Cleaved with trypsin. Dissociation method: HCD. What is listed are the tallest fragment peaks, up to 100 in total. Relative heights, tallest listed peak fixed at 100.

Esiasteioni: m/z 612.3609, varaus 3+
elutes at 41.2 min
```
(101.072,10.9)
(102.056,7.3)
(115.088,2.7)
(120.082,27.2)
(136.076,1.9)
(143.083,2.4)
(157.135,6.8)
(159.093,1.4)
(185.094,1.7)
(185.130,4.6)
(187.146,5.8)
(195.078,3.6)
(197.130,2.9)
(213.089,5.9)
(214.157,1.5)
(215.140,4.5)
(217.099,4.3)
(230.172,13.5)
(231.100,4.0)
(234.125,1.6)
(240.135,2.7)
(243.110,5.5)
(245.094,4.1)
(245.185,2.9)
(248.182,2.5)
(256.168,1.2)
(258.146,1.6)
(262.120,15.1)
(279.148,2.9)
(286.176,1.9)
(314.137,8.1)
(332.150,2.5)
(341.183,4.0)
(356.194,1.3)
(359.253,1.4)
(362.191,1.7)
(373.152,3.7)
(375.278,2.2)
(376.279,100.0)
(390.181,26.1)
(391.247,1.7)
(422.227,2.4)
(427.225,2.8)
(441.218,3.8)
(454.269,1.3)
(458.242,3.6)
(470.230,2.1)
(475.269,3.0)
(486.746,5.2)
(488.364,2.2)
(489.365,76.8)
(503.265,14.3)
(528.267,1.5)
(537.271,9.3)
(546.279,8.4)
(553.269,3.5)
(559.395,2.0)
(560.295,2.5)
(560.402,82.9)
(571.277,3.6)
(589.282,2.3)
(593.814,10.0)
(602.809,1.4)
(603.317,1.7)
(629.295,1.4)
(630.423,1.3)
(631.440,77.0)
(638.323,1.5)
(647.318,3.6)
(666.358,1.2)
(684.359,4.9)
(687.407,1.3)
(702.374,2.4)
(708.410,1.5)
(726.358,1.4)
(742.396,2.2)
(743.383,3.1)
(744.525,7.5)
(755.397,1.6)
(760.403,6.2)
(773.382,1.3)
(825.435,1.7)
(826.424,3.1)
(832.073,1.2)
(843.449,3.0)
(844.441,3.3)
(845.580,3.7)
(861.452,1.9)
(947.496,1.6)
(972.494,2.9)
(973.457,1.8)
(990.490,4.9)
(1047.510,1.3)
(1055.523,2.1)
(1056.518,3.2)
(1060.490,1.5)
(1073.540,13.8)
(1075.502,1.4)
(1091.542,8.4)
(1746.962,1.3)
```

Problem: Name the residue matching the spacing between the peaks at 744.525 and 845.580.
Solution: Gap: 101.055 | Match: threonine (T) | Residue mass: 101.048

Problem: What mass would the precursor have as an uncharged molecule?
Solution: 1834.061 Da, obtained as 3 × (m/z − 1.00728).

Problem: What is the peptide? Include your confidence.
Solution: FNQIGSLTETLAAIK[TMT6plex]
Confidence: secure, 99%

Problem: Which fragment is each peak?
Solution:
376.279 y1
489.365 y2
245.185 y2++
560.402 y3
631.440 y4
744.525 y5
845.580 y6
262.120 b2
390.181 b3
503.265 b4
560.295 b5
647.318 b6
760.403 b7
861.452 b8
990.490 b9
1091.542 b10
359.253 y1-NH3
245.094 b2-NH3
373.152 b3-NH3
742.396 b7-H2O
743.383 b7-NH3
843.449 b8-H2O
972.494 b9-H2O
973.457 b9-NH3
1073.540 b10-H2O
234.125 a2
362.191 a3
475.269 a4
115.088 internal-AA-CO
143.083 internal-AA
157.135 internal-LA-CO
185.130 internal-LA
187.146 internal-LT-CO
197.130 internal-LT-H2O
213.089 internal-TE-H2O
215.140 internal-LT
231.100 internal-TE
240.135 internal-IGS-H2O
243.110 internal-NQ
256.168 internal-LAA
258.146 internal-IGS
286.176 internal-TLA
314.137 internal-TET-H2O
332.150 internal-TET
356.194 internal-NQI
101.072 immonium Q
102.056 immonium E
120.082 immonium F
230.172 tag ion

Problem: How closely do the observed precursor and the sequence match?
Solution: Computed m/z 612.3540, giving +11.2 ppm error.